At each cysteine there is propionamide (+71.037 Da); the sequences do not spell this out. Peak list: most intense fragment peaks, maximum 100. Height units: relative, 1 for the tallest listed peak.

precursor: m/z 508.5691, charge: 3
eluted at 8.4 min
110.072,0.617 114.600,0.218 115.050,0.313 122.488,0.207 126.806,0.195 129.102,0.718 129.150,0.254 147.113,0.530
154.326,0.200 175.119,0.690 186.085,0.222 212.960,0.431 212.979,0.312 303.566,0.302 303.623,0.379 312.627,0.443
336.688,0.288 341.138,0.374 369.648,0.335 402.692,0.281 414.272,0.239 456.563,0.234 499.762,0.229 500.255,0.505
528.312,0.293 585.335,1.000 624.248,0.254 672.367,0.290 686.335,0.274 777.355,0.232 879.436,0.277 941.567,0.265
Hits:
- GHSGGGGGGGGGGSGGGPGIK [highly likely]
PTMs: none | Chemical formula: C59H94N24O24 | Monoisotopic mass: 1522.6873 Da | Explained intensity: 53% | Backbone bonds with an ion: 8 of 20 | Source protein: Fibronectin type III domain-containing protein 3B (FNDC3B, F1MPN0) | Precursor neutral mass: 1522.685 Da
Explained peaks: 110.072 (H immonium); 115.050 (internal GG); 129.102 (y1-H2O+); 147.113 (y1+); 303.623 (b9-H2O++); 312.627 (b9++); 336.688 (y8++); 341.138 (b10++); 369.648 (b11++); 414.272 (y4+); 528.312 (y6+); 585.335 (y7+); 624.248 (b9+); 672.367 (y8+)

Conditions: The biological material was derived from Bos taurus. Recorded for this sample: strain: German Holstein; material: kidney cortex and medulla; medium: total mixed ration, 15% crude protein. Proteolytic enzyme: trypsin. The instrument used was Q Exactive HF.